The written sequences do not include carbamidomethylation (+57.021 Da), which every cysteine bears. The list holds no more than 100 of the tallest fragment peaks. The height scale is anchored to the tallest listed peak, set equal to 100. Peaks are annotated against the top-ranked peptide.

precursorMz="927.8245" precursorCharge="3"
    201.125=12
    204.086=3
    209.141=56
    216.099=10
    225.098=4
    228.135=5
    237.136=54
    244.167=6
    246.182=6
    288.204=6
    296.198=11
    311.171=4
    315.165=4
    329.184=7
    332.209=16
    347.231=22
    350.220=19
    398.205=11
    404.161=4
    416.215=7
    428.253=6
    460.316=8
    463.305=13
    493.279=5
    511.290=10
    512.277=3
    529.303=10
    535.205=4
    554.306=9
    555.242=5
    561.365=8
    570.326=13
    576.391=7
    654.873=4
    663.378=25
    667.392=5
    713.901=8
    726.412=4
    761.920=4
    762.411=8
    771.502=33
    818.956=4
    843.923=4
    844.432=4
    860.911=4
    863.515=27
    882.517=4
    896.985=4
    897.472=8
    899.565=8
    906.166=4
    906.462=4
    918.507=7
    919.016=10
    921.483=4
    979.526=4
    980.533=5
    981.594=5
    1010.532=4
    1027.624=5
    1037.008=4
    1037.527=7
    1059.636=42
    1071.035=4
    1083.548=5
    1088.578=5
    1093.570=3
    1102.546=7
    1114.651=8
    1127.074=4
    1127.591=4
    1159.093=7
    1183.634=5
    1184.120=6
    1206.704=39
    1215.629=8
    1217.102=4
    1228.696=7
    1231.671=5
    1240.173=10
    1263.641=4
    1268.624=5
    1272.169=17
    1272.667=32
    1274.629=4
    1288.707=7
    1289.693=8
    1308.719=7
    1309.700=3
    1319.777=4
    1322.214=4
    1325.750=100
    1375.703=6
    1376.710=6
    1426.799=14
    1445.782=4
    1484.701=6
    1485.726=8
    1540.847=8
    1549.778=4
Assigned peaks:
y2 +IR 288.204
y4 +HE 554.306
y5 +I 667.392
y7 +PV 863.515
y9 +PV 1059.636
y11 +GD 1231.671
y12 +G 1288.707
y14 +NM[Oxidation] 1549.778
y15++ +H 843.923
y19++ 1037.008
y20++ +M 1102.546
y21++ +L 1159.093
y22++ +L 1215.629
y23++ +I 1272.169
b2 +HV 237.136
b3 +I 350.220
b4 +L 463.305
b5 +L 576.391
b9 980.533
b16++ 860.911
y21-CH4SO++ 1127.074
y23-CH4SO++ 1240.173
y23-NH3++ 1263.641
b3-H2O 332.209
a2 209.141
prec-NH3+++ 921.483
internal-VPV 296.198
internal-IHEI 493.279
y15++ isotope 844.432
y23++ isotope 1272.667
Putative peptide: HVILLMTDGLHNM[Oxidation]GGDPVPVIHEIR as its M+2 isotope
Est. probability: 98%
Close rivals: none
Mods: oxidation on M13
Chemical formula: C122H199N35O35S2
Theoretical neutral mass: 2778.4309 Da
From protein: Complement factor B (CFB, A0A3Q2IDD2)
Organism: Equus caballus
Order taken from the database: H1-V2, T7-G9, N12-M13, G15-D16, P17-V18, P19-V20, H22-E23, I24-R25

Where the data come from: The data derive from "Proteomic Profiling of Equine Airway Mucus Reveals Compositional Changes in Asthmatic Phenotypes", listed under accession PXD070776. Source species: Equus caballus. The study asks how the protein composition of airway mucus changes in equine asthma. Mucus was isolated from bronchoalveolar lavage fluid of healthy horses and of horses with mild to moderate or severe asthma, mostly in technical triplicate, and quantified by label-free proteomics. Sample conditions: material: airway mucus from bronchoalveolar lavage fluid; extract: Alcian Blue precipitated mucus pellet, FASP tryptic digest. For digestion, trypsin was used. Instrument: Q Exactive HF; fragmentation: HCD.